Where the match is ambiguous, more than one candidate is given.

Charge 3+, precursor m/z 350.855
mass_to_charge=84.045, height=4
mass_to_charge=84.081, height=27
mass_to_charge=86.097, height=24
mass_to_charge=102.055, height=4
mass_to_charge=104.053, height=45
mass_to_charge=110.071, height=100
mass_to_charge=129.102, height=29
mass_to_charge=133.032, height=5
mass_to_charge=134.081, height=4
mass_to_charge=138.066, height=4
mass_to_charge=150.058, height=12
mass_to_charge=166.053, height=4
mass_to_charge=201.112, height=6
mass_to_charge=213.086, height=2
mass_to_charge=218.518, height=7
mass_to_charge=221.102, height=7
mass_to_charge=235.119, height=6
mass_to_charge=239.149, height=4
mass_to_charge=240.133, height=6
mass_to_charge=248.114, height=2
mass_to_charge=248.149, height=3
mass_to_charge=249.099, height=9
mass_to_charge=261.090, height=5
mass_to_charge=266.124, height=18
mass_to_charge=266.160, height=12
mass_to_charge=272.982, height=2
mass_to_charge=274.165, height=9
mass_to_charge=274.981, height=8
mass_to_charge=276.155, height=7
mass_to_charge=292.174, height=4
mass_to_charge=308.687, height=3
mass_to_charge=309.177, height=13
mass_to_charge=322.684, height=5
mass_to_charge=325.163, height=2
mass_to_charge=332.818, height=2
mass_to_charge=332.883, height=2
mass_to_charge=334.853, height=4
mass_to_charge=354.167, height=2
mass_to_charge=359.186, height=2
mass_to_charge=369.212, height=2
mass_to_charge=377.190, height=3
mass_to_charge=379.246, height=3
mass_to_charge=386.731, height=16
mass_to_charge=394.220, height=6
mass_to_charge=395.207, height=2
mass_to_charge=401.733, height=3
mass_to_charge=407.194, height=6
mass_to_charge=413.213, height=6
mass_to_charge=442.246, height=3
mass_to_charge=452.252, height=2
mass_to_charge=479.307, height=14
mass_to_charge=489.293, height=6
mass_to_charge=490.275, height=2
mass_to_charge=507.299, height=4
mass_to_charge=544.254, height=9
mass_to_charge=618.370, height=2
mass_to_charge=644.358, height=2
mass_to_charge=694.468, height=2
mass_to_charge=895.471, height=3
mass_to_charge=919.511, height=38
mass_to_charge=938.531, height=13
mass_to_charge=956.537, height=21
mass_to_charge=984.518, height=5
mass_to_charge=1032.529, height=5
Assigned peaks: 150.06 -> y1 +M, 407.19 -> y3 +KE, 544.25 -> y4 +H, 266.12 -> b2 +HQ, 394.22 -> b3 +K, 507.30 -> b4 +I, 644.36 -> b5 +H, 322.68 -> b5²⁺, 386.73 -> b6²⁺ +K, 261.09 -> y2-H2O, 895.47 -> y7-H2O, 248.11 -> b2-H2O, 249.10 -> b2-NH3, 377.19 -> b3-NH3, 489.29 -> b4-H2O, 490.28 -> b4-NH3, 442.25 -> b7-H2O²⁺, 479.31 -> a4, 266.16 -> int. HK, 379.25 -> int. KIH, 84.05 -> imm E-H2O, 84.08 -> imm K-NH3, 86.10 -> imm L/I, 102.06 -> imm E, 104.05 -> imm M, 110.07 -> imm H
ID: HQKIHKEM (very high)
Calculated monoisotopic mass: 1049.5440 Da
Cleavages seen: 6 of 7
From protein: Zinc finger protein 655 (ZNF655, Q8N720)
Protein positions: 321-328
Measured neutral mass: 1049.543 Da
Residues whose order the peaks leave open: H1-Q2

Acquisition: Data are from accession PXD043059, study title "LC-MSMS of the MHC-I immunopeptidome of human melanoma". Material from Homo sapiens was analysed. Recorded for this sample: extract: MHC class I immunoprecipitated peptides. Digestion protocol: none (no protease). The data come from orbitrap.